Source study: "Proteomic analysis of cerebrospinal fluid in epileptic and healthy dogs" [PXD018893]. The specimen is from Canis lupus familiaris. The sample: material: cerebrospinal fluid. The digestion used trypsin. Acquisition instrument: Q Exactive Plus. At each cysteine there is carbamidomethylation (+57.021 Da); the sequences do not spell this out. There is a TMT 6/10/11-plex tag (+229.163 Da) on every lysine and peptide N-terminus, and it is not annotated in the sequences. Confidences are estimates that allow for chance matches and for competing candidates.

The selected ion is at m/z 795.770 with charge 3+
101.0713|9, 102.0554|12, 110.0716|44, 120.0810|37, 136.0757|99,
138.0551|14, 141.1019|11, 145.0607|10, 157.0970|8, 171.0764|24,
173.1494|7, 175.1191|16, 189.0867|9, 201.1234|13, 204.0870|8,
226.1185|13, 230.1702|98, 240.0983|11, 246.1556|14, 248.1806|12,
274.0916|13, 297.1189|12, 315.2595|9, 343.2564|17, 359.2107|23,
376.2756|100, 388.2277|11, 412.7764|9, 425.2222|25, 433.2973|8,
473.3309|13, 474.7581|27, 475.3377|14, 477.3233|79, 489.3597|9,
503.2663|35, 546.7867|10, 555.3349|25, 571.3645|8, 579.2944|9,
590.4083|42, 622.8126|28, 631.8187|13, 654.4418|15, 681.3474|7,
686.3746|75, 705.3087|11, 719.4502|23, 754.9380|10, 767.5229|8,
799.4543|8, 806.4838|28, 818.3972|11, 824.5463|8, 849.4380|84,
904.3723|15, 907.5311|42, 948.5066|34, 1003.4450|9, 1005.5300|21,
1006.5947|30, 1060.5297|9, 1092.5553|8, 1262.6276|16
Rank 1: EPVMYVGSTSVVTSELTK (prob. 99%)
Chemical formula: C100[13C]8H179N21[15N]2O34S
Explained intensity: 61%
Bond coverage: 14 of 17
Measured neutral mass: 2384.288 Da
Order not fixed by the main ion series: P2-V3, T9-V11
Identified fragments: y1 (376.2756); y2 (477.3233); y3 (590.4083); y4 (719.4502); y5 (806.4838); y6 (907.5311); y7 (1006.5947); b1 (359.2107); b3 (555.3349); b4 (686.3746); b5 (849.4380); b6 (948.5066); b7 (1005.5300); b8 (1092.5553); b10-H2O (1262.6276); int. GS (145.0607); int. VG (157.0970); int. ST-H2O (171.0764); int. ST (189.0867); int. VT (201.1234); Imm-E (102.0554); Imm-Y (136.0757); tag ion (230.1702)